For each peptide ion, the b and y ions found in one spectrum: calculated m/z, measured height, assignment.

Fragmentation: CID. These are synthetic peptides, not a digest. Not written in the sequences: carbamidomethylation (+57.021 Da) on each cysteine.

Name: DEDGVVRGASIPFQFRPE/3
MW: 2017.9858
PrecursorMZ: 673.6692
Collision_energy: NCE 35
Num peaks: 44
201.111 1 y3++
245.077 56 b2+
245.113 56 y2+
338.674 10 y5++
360.104 4 b3+
386.185 3 b7++
401.214 38 y3+
412.208 6 y6++
417.125 2 b4+
450.215 14 b9++
460.735 999 y7++
493.731 30 b10++
516.194 4 b5+
517.277 60 y8++
548.283 117 y4+
550.273 126 b11++
560.793 12 y9++
596.311 5 y10++
598.799 43 b12++
615.262 17 b6+
624.822 29 y11++
676.341 35 y5+
702.873 24 y12++
736.362 56 b14++
752.407 50 y13++
771.363 21 b7+
809.897 31 b15++
823.410 90 y6+
828.385 9 b8+
830.452 8 y15++
887.947 271 b16++
887.965 271 y16++
899.422 23 b9+
920.462 736 y7+
936.474 28 b17++
952.487 6 y17++
986.454 54 b10+
1033.547 11 y8+
1099.538 405 b11+
1120.579 11 y9+
1191.616 1 y10+
1196.591 1 b12+
1248.637 1 y11+
1343.659 4 b13+

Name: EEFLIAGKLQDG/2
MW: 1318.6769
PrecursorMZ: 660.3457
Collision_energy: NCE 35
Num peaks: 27
191.066 23 y2+
259.092 44 b2+
309.166 1 y6++
319.125 39 y3+
401.227 2 y8++
406.161 110 b3+
432.209 60 y4+
444.745 3 b8++
501.287 330 b9++
519.245 192 b4+
531.303 25 y10++
560.304 101 y5+
565.316 198 b10++
595.824 3 y11++
617.325 775 y6+
622.830 316 b11++
632.329 372 b5+
688.362 999 y7+
703.366 317 b6+
760.388 65 b7+
801.446 425 y8+
888.483 70 b8+
914.531 93 y9+
1001.567 122 b9+
1061.599 58 y10+
1129.625 180 b10+
1190.642 1 y11+

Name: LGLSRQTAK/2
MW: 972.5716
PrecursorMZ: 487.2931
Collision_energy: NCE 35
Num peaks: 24
147.113 132 y1+
171.113 46 b2+
218.150 115 y2+
224.132 6 y4++
264.169 2 b5++
284.197 37 b3+
302.182 14 y5++
319.198 74 y3+
328.198 15 b6++
345.698 129 y6++
371.229 35 b4+
378.722 64 b7++
402.240 437 y7++
414.240 104 b8++
430.751 702 y8++
447.256 106 y4+
527.330 112 b5+
603.357 113 y5+
655.389 115 b6+
690.389 310 y6+
756.436 279 b7+
803.473 83 y7+
827.473 999 b8+
860.495 96 y8+

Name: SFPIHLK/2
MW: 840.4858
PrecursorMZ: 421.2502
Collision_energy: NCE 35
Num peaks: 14
147.113 4 y1+
235.108 279 b2+
255.674 1 y4++
260.197 10 y2+
304.200 505 y5++
332.160 8 b3+
348.197 2 b6++
377.734 17 y6++
397.256 11 y3+
445.245 3 b4+
510.340 14 y4+
582.303 12 b5+
607.393 999 y5+
695.388 7 b6+

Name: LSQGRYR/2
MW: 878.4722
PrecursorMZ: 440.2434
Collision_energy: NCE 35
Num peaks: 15
175.119 234 y1+
201.123 164 b2+
276.156 109 y4++
329.182 22 b3+
338.182 231 y2+
340.185 294 y5++
353.188 93 b6++
383.701 999 y6++
386.203 121 b4+
494.283 31 y3+
542.305 179 b5+
551.305 166 y4+
679.363 101 y5+
705.368 235 b6+
766.395 200 y6+

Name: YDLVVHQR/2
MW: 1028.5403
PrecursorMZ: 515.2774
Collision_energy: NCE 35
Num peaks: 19
175.119 33 y1+
270.156 48 y4++
279.098 178 b2+
303.178 225 y2+
319.690 31 y5++
364.192 27 b6++
376.232 818 y6++
392.182 416 b3+
428.222 4 b7++
433.746 193 y7++
440.236 618 y3+
491.250 286 b4+
539.305 999 y4+
590.318 91 b5+
638.373 425 y5+
727.377 176 b6+
751.457 209 y6+
855.436 60 b7+
866.484 41 y7+

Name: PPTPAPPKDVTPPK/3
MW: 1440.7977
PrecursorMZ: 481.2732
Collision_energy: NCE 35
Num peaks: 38
147.113 21 y1+
171.113 22 y3++
195.113 33 b2+
244.166 86 y2+
271.171 6 y5++
296.160 74 b3+
328.684 1 y6++
341.218 361 y3+
392.732 20 y7++
393.213 20 b4+
393.729 83 b8++
441.258 38 y8++
442.266 190 y4+
451.243 269 b9++
464.250 692 b5+
489.785 305 y9++
500.777 73 b10++
525.303 34 y10++
541.334 145 y5+
551.301 211 b11++
561.303 69 b6+
573.830 620 y11++
599.827 104 b12++
624.353 263 y12++
648.353 84 b13++
656.361 453 y6+
658.356 48 b7+
672.880 999 y13++
784.456 62 y7+
786.451 36 b8+
881.509 112 y8+
901.478 9 b9+
978.562 56 y9+
1000.546 5 b10+
1049.599 2 y10+
1101.594 22 b11+
1146.652 18 y11+
1247.699 1 y12+

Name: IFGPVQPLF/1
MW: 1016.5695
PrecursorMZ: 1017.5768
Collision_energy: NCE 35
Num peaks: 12
318.181 3 b3+
376.223 90 y3+
415.234 10 b4+
504.282 154 y4+
514.302 65 b5+
603.350 4 y5+
642.361 999 b6+
700.403 251 y6+
739.414 109 b7+
757.424 813 y7+
852.498 635 b8+
904.493 48 y8+